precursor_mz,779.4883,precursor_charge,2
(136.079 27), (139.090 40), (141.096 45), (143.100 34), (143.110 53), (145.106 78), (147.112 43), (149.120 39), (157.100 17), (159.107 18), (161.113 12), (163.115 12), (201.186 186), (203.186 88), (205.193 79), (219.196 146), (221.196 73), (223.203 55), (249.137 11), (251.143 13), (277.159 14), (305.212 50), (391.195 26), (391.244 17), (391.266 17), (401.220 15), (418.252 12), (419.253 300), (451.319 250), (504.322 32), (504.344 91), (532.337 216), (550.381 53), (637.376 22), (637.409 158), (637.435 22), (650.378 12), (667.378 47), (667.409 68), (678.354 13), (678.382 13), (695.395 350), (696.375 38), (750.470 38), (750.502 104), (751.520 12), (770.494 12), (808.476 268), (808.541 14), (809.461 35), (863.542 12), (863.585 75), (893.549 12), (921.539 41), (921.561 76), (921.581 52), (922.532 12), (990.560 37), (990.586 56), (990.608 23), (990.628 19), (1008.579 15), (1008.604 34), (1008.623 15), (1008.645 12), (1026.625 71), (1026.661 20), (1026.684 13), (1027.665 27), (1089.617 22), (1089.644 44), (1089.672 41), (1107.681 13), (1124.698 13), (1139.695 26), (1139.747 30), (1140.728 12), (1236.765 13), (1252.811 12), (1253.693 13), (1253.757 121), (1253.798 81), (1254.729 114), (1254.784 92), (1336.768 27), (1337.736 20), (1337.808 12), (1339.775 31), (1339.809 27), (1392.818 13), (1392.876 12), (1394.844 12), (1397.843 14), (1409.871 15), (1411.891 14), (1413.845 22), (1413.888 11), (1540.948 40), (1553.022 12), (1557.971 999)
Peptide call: [iTRAQ8plex]-NLYIISVK[iTRAQ8plex]
How sure: 0.99
Formula: C59[13C]14H124N16[15N]2O18 | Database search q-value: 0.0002 | From protein: Large ribosomal subunit protein uL14 (RPL23, A0ABI8AEE6) | Protein positions: 69-76 | Species: Felis catus | Order taken from the database: none
Assigned peaks:
m/z 305.212: cleaved tag
m/z 391.266: a1
m/z 419.253: b1
m/z 451.319: y1
m/z 504.344: a2
m/z 532.337: b2
m/z 550.381: y2
m/z 637.409: y3
m/z 667.409: a3
m/z 678.382: b3-NH3
m/z 695.395: b3
m/z 750.502: y4
m/z 770.494: parent-H2O²⁺
m/z 808.476: b4
m/z 863.585: y5
m/z 921.581: b5
m/z 990.586: b6-H2O
m/z 1008.604: b6
m/z 1008.645: y6-H2O
m/z 1026.661: y6
m/z 1089.672: b7-H2O
m/z 1107.681: b7
m/z 1139.747: y7
m/z 1557.971: parent

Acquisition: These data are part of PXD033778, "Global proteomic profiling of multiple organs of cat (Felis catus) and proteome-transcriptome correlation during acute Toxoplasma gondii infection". The sample comes from Felis catus. Sample conditions: time: 7 days post-infection. The enzyme used for digestion was trypsin. Which instrument? TripleTOF 5600.